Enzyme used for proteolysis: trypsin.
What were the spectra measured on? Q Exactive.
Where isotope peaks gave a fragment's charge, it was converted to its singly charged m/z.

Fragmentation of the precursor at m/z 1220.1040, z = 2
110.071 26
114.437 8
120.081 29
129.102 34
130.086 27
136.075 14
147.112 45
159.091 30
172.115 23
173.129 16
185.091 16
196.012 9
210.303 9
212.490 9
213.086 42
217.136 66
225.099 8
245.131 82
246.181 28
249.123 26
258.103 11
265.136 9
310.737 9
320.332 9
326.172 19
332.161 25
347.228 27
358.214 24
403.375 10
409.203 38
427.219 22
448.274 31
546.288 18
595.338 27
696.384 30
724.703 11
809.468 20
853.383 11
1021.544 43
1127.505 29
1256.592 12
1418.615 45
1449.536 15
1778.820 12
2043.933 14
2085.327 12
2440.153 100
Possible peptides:
- MIIWGNHSSTQYPDLTFTTVK	almost certain
Formula: C111H167N27O33S
Precursor error: -0.2 ppm
Share of listed intensity explained: 63%
Cleavages seen: 11 of 20
Measured neutral mass: 2438.193 Da
Residues the ladder does not order: M1-I2, W4-T10, Q11-Y12, P13-D14
Identified fragments:
110.071 26 Imm-H
114.437 8 n/a
120.081 29 Imm-F
129.102 34 y(1)-H2O+
130.086 27 y(1)-NH3+
136.075 14 Imm-Y
147.112 45 y(1)+
159.091 30 Imm-W
172.115 23 n/a
173.129 16 n/a
185.091 16 int. PD-CO
196.012 9 n/a
210.303 9 n/a
212.490 9 n/a
213.086 42 int. PD
217.136 66 a(2)+
225.099 8 int. HS
245.131 82 b(2)+
246.181 28 y(2)+
249.123 26 int. TF
258.103 11 n/a
265.136 9 n/a
310.737 9 n/a
320.332 9 n/a
326.172 19 int. PDL
332.161 25 n/a
347.228 27 y(3)+
358.214 24 b(3)+
403.375 10 n/a
409.203 38 n/a
427.219 22 int. PDLT
448.274 31 y(4)+
546.288 18 n/a
595.338 27 y(5)+
696.384 30 y(6)+
724.703 11 n/a
809.468 20 y(7)+
853.383 11 n/a
1021.544 43 y(9)+
1127.505 29 b(10)+
1256.592 12 n/a
1418.615 45 n/a
1449.536 15 n/a
1778.820 12 n/a
2043.933 14 n/a
2085.327 12 n/a
2440.153 100 n/a